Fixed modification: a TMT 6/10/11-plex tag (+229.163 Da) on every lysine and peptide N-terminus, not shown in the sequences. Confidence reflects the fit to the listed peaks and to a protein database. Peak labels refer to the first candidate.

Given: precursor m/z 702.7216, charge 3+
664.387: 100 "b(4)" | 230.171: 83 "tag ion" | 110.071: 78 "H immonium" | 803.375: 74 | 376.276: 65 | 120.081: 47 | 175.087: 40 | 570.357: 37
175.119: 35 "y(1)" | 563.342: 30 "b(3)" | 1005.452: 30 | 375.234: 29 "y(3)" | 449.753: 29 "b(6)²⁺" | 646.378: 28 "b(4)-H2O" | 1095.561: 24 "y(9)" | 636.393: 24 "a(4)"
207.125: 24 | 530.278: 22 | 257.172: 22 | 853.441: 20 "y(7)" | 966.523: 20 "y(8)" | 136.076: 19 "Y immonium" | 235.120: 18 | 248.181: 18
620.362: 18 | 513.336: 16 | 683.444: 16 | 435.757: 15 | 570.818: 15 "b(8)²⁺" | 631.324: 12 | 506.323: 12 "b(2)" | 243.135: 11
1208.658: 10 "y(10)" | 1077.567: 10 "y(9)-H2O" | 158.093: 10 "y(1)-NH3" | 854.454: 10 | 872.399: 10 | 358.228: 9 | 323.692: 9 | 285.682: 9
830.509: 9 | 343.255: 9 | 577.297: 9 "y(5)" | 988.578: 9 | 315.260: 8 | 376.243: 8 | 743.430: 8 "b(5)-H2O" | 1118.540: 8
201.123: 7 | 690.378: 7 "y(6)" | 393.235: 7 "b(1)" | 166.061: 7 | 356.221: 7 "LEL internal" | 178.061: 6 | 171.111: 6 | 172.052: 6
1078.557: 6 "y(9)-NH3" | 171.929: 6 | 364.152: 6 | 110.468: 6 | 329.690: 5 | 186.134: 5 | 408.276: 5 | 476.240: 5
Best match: YLGTPHLELYLSDSLR
Confidence: very strong
Other possibilities: none
Elemental formula: C94[13C]4H153N22[15N]O28 | Monoisotopic mass: 2105.1360 Da | Precursor error: +3.3 ppm | Bond coverage: 12 of 15 | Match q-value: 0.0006 | Source protein: Protein FAM83D (FAM83D, Q9H4H8) | Location: 510-525 | Organism: Homo sapiens | Neutral mass: 2105.143 Da

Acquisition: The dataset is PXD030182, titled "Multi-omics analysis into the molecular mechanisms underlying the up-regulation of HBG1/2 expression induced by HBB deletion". The specimen is from Homo sapiens. Experimental condition: strain: HUDEP2; material: cells; mixed conditions: wild type and HBB knockout. Protease for the digest: trypsin. Acquisition details: instrument LTQ Orbitrap, fragmentation HCD.